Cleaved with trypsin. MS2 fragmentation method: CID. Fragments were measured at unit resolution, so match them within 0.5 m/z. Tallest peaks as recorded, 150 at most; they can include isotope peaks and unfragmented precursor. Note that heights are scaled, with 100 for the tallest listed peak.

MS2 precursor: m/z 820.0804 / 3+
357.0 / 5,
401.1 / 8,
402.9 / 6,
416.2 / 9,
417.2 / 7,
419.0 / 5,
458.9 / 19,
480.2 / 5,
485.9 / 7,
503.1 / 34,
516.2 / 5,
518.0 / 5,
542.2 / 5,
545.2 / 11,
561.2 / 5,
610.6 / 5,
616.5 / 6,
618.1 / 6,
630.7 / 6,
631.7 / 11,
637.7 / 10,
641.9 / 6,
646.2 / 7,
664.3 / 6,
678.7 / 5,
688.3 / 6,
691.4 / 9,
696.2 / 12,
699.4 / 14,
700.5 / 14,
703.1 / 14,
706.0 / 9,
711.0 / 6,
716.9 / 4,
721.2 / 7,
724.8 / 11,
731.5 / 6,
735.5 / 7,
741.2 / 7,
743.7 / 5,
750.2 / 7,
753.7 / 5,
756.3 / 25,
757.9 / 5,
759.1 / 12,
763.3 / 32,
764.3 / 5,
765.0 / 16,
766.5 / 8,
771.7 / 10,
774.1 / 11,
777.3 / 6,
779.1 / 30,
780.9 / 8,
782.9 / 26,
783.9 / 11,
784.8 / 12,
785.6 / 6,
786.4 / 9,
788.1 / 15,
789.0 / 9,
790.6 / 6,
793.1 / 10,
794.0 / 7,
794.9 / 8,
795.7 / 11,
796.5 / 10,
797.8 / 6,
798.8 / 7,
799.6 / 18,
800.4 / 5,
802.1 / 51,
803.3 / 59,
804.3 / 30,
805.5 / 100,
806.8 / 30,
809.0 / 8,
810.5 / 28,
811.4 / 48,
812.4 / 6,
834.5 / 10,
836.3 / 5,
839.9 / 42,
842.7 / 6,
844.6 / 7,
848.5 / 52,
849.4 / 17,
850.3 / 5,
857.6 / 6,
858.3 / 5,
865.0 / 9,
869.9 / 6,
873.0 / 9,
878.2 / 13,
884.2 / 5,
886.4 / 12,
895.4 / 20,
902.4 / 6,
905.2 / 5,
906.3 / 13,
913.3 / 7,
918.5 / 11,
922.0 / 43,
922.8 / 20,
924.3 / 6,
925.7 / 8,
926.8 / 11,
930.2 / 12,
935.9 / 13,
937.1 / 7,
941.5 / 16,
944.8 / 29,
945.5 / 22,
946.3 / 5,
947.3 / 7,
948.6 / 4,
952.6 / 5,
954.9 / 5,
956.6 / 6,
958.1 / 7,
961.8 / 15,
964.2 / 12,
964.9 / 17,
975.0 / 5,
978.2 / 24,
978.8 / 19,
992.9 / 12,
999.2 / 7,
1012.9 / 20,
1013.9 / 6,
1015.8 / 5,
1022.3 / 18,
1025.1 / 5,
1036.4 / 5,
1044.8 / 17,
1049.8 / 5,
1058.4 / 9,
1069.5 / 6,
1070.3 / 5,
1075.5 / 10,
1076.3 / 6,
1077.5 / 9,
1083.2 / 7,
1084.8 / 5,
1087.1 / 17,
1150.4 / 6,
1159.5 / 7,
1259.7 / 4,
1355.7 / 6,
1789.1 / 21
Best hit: [Carbamidomethyl]-TMADSSYASEVQAILAFLSLQR
Posterior probability: 35%
Neutral mass: 2457.219 Da
Fragment annotation:
m/z 416.2: y3 +LQR
m/z 503.1: y4 +S
m/z 616.5: y5 +L
m/z 763.3: y6 +F
m/z 834.5: y7 +A
m/z 1259.7: y11
m/z 788.1: y14²⁺ +SEV
m/z 905.2: y16²⁺ +YA
m/z 664.3: b12²⁺
m/z 756.3: b14²⁺ +AI
m/z 848.5: b16²⁺ +LA
m/z 922.0: b17²⁺ +F
m/z 978.8: b18²⁺ +L
m/z 1022.3: b19²⁺ +S
m/z 545.2: b5-H2O
m/z 839.9: b16-H2O²⁺
m/z 764.3: y6+i